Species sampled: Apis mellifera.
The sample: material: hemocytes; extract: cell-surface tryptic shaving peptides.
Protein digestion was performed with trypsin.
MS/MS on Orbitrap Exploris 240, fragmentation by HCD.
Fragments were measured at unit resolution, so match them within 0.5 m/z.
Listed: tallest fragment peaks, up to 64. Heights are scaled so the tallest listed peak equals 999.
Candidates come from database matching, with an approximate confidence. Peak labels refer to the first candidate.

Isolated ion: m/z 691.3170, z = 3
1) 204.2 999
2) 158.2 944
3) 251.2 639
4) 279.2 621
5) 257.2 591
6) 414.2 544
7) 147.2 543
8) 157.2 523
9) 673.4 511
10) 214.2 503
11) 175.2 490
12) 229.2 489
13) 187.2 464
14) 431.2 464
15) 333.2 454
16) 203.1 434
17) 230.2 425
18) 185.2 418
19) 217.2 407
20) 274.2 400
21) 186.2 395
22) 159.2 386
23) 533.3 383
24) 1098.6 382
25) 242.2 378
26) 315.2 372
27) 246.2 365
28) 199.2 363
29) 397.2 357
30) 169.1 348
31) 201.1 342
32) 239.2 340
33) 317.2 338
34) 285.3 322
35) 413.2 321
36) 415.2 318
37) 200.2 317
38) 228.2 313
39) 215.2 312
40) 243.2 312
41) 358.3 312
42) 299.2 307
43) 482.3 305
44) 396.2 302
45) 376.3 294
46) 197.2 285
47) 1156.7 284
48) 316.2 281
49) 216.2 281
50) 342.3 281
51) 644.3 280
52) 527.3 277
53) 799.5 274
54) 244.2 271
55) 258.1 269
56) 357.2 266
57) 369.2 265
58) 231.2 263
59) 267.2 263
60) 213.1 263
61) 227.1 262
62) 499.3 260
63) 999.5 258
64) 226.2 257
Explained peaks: 147.2 is y1 +K; 204.2 is y2 +G; 333.2 is y3 +E; 533.3 is y5 +SI; 267.2 is y5^2; 799.5 is y7 +HE; 1156.7 is y10 +NQD; 203.1 is b2 +SD; 317.2 is b3 +N; 431.2 is b4 +N; 413.2 is b4-18; 527.3 is b5-17; 175.2 is a2
Proposed sequence: SDNNIQIMNQDHESIEGK
Assignment confidence: high
Chemical formula: C83H134N26O34S
Calculated monoisotopic mass: 2070.9276 Da
Precursor error: +0.7 ppm
Protein: Telomere-associated protein RIF1-like (LOC100577739, A0A7M7MUA6)
Organism: Apis mellifera
Measured neutral mass: 2070.929 Da
Order not fixed by the main ion series: S1-D2, I5-M8, N9-D11, H12-E13, S14-I15